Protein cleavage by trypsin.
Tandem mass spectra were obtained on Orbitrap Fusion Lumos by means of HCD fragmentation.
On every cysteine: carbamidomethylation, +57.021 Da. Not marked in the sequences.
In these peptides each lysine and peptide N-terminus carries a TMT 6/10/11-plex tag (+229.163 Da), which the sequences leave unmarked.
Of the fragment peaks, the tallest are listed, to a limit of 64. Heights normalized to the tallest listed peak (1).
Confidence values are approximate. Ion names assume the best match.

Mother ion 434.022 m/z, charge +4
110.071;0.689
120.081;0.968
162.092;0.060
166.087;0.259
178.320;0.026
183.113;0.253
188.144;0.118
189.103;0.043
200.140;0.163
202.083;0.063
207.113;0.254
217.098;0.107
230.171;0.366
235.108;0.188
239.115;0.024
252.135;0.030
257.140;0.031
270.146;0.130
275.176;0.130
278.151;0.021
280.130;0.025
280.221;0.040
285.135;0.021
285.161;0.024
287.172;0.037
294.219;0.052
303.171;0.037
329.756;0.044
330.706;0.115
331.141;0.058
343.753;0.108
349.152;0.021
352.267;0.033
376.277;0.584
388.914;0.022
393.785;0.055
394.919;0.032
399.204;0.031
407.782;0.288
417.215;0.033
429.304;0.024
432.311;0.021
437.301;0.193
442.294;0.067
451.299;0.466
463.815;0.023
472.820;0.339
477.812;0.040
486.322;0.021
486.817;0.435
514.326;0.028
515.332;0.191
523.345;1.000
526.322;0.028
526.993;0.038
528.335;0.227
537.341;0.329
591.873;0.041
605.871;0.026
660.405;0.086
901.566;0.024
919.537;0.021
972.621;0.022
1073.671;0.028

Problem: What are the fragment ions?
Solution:
376.277 y1
523.345 y2
660.405 y3
330.706 y3^2+
294.219 b1^2+
343.753 b2^2+
407.782 b3^2+
451.299 b4^2+
972.621 b5
486.817 b5^2+
1073.671 b6
537.341 b6^2+
605.871 b7^2+
442.294 b4-H2O^2+
477.812 b5-H2O^2+
528.335 b6-H2O^2+
239.115 internal TH
257.140 internal HF-CO
285.135 internal HF
110.071 immonium H
120.081 immonium F
230.171 whole tag

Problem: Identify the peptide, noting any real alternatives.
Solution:
1) KVQSATHFK	0.99

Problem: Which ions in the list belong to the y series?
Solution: y1, y2 and y3.

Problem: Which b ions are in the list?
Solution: b1, b2, b3, b4, b5, b6 and b7.

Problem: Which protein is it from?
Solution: Vacuolar protein sorting-associated protein 4A (VPS4A, Q9UN37), residues 348 to 356 (other genes whose proteins hold it: 1).

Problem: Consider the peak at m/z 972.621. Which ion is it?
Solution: The peak at m/z 972.621 is the ion b5, which here means the first 5 residues (KVQSA), charge 1+.